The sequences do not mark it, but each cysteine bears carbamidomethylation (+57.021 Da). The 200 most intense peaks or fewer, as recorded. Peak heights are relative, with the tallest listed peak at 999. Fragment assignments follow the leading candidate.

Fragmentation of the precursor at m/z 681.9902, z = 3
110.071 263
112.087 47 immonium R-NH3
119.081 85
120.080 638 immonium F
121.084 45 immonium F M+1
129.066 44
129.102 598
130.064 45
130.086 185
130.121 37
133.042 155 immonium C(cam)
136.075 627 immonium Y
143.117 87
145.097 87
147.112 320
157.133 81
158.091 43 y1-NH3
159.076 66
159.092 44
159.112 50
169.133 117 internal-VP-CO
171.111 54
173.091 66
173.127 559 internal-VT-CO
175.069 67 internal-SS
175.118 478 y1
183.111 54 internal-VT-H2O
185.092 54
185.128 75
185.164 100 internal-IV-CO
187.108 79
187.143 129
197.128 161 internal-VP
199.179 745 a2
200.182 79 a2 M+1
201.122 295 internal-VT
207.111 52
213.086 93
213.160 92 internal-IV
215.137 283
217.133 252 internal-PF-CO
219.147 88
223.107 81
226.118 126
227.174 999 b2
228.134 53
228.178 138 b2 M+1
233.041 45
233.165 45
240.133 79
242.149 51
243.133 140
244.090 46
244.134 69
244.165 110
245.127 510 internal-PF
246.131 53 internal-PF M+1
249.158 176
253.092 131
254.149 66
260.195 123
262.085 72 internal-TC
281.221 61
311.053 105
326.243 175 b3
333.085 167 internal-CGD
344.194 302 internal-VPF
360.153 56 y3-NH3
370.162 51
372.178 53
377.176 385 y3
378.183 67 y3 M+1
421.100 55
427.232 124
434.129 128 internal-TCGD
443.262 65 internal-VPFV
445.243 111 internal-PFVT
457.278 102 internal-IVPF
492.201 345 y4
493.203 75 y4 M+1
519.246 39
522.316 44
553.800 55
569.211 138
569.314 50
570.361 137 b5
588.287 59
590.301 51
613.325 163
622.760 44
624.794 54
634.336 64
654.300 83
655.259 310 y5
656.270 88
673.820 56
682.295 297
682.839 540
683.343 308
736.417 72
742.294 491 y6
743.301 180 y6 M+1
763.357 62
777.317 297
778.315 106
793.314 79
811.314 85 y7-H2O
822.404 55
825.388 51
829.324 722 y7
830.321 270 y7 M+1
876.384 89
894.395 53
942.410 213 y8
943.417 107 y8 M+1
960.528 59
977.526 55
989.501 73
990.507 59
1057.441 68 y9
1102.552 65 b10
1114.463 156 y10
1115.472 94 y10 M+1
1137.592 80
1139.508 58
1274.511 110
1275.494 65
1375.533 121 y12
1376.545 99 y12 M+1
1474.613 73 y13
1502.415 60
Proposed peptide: IIVPFVTCGDLSSYDSDR - near certain, 99%
Modifications: only the fixed ones | Molecular formula: C89H138N22O31S | Theoretical neutral mass: 2042.9619 Da | Error: -6.4 ppm | Share of listed intensity explained: 58% | Backbone bonds with an ion: 13 of 17 | Order taken from the database: P4-F5, T7-C8, S16-D17

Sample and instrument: Source organism: Homo sapiens. Sample details: strain: A549; material: cell lysate immunoprecipitate; extract: anti-FLAG immunoprecipitation. Protein cleavage by trypsin. Acquisition details: instrument Orbitrap Exploris 480, fragmentation HCD.